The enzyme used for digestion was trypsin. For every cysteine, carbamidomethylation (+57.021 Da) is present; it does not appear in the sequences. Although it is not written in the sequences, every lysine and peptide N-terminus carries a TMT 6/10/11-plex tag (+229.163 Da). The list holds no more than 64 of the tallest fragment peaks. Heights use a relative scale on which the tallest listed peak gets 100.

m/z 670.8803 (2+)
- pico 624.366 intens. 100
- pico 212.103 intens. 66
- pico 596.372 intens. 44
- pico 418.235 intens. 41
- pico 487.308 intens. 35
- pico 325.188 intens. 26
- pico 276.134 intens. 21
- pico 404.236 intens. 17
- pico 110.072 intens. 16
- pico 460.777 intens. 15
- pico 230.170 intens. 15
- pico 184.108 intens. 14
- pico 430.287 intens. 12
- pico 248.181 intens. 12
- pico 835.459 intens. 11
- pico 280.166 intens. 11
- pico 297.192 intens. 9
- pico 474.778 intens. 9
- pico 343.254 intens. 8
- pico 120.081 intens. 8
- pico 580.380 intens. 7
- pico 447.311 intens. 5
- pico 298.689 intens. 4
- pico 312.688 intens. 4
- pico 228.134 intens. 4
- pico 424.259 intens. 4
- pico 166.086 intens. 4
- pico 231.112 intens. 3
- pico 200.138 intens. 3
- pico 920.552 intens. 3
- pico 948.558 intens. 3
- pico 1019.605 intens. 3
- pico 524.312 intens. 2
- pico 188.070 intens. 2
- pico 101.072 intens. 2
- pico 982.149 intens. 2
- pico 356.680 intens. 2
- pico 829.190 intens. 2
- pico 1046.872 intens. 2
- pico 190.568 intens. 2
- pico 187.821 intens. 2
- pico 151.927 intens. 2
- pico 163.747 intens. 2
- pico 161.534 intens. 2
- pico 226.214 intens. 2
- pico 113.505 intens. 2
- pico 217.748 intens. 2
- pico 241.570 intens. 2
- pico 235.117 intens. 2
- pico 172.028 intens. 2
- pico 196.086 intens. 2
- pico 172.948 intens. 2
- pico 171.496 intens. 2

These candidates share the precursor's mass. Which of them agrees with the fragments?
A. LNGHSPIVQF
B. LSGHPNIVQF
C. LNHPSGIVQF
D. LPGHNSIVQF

LSGHPNIVQF, choice B.

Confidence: 0.99
Explained peaks: imm. Q (101.07), imm. H (110.07), imm. F (120.08), y1 (166.09), int. PN-CO (184.11), int. NI-CO (200.14), int. PN (212.10), int. NI (228.13), intact tag (230.17), int. HP (235.12), y2-H2O (276.13), int. PNI (325.19), b1 (343.25), b6 2+ (418.24), int. PNIV (424.26), b2 (430.29), b7 2+ (474.78), b3 (487.31), b8 2+ (524.31), a4 (596.37), b4 (624.37), b6 (835.46)